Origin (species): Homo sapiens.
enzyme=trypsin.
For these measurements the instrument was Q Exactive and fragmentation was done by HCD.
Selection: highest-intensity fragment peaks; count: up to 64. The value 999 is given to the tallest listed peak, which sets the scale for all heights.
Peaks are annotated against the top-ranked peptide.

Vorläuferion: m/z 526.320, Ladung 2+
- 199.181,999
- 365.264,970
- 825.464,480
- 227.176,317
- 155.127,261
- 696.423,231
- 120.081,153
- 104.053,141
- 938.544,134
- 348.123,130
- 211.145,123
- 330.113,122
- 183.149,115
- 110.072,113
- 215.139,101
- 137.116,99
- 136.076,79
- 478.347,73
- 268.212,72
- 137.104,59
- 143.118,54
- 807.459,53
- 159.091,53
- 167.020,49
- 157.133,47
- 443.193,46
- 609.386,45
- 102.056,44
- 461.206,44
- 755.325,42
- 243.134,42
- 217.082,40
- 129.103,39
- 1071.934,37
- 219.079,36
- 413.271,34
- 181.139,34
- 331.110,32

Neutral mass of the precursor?
The expression (m/z − 1.00728) × 2 evaluates to 1050.625 Da.

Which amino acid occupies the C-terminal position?
K, that is, lysine.

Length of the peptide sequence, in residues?
Residue count: 9.

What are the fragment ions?
mz,ion
155.127,y1 +K[+8.0142]
268.212,y2 +I
365.264,y3 +P
478.347,y4 +I
609.386,y5 +M
696.423,y6 +S
825.464,y7 +E
938.544,y8 +L
227.176,b2 +LL
137.116,y1-H2O
807.459,y7-H2O
199.181,a2
183.149,int. IP-CO
211.145,int. IP
215.139,int. LE-CO
217.082,int. ES
219.079,int. SM
243.134,int. LE
330.113,int. ESM-H2O
348.123,int. ESM
461.206,int. LESM
102.056,E immonium
104.053,M immonium

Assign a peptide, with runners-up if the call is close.
LLESMIPIK[+8.0142]
Assignment confidence: secure